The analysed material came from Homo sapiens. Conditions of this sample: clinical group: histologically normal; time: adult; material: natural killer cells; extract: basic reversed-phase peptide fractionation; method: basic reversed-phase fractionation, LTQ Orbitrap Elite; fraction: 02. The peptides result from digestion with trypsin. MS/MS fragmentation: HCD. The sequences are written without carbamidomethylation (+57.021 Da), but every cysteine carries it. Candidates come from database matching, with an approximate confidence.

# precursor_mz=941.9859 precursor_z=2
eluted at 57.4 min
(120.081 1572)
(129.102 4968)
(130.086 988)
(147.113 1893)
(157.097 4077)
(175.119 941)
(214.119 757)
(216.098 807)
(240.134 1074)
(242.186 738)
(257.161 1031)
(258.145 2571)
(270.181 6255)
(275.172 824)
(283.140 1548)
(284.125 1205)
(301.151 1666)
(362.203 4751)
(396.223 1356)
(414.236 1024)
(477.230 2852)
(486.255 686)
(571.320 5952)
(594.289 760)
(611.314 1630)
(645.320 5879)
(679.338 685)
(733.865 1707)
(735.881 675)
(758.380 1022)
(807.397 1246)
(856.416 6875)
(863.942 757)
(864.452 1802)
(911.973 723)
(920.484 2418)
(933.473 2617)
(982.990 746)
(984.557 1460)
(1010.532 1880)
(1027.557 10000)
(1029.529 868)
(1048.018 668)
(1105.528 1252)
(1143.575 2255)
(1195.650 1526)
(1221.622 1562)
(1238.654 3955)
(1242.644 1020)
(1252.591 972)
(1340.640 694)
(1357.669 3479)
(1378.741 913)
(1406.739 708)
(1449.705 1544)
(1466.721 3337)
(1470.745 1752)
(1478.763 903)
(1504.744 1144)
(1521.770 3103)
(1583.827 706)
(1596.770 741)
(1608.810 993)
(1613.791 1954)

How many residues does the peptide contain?
Its length is 16 residues.

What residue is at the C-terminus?
K, that is, lysine.

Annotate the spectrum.
120.081 immonium F
129.102 a1
130.086 y1-NH3
147.113 y1
157.097 b1
216.098 internal SQ
242.186 a2
257.161 y2-H2O
258.145 y2-NH3
270.181 b2
275.172 y2
283.140 internal NPA
284.125 internal PAD
362.203 y3
477.230 y4
611.314 b10-NH3++
645.320 y6
733.865 y13++
807.397 y14++
856.416 y8
863.942 y15++
933.473 prec-NH3++
1010.532 b8-NH3
1027.557 b8
1221.622 b10-NH3
1238.654 b10
1378.741 a12
1406.739 b12
1449.705 y13-NH3
1466.721 y13
1504.744 b13-NH3
1521.770 b13
1596.770 y14-NH3
1608.810 b14
1613.791 y14

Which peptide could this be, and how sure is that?
(carb)-LIFPERIDPNPADSQK [99%]

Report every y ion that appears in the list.
y1, y2, y3, y4, y6, y8, y13, y14 and y15.

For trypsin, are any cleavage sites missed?
No cut occurred after R6, so the count is 1.

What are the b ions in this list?
b1, b2, b8, b10, b12, b13 and b14.